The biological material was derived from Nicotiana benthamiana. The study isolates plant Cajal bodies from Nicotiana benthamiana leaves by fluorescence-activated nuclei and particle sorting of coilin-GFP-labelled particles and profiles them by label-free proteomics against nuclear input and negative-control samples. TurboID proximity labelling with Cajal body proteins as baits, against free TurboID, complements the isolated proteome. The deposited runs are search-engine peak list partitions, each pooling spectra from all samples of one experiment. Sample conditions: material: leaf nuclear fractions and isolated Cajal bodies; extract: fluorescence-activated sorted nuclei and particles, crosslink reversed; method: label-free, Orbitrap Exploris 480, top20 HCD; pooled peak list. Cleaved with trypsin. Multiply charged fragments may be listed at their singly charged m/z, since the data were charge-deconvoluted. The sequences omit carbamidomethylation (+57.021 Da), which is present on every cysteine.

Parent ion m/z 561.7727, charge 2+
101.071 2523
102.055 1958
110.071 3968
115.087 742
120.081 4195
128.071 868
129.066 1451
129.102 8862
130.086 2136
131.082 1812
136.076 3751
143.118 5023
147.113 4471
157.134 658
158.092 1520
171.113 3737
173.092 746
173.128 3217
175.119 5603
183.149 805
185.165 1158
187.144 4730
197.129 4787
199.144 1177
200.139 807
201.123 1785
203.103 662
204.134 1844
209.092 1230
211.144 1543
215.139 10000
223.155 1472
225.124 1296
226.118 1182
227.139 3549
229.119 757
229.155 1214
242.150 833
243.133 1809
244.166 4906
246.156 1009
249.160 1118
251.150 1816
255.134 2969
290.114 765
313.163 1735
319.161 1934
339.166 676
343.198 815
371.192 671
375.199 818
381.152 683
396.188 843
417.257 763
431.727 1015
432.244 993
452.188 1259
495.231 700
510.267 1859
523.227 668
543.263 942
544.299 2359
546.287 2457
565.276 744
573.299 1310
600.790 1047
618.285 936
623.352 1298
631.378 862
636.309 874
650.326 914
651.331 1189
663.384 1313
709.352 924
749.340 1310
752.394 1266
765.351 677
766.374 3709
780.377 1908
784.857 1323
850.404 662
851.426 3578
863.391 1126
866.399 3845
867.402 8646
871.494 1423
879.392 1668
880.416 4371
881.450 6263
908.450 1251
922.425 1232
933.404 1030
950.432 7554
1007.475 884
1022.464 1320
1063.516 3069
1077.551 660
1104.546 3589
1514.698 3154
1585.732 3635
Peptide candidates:
#1 EINGYNLDGK - confident
Modified residues: none
Error: -4.0 ppm
Share of listed intensity explained: 25%
Backbone bonds with an ion: 8 of 9
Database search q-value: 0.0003
Order not shown by the fragments: E1-I2
Peak assignments: a2 (215.139) | y1-H2O (129.102) | y1 (147.113) | y8 (880.416) | Y immonium (136.076) | y7 (766.374) | y5 (546.287) | y1-NH3 (130.086) | a1 (102.055) | y3 (319.161) | y2 (204.134) | b2 (243.133) | y7-NH3 (749.340) | b2-H2O (225.124) | y8-NH3 (863.391) | y4 (432.244) | y6 (709.352) | b4-H2O (396.188) | b3-H2O (339.166)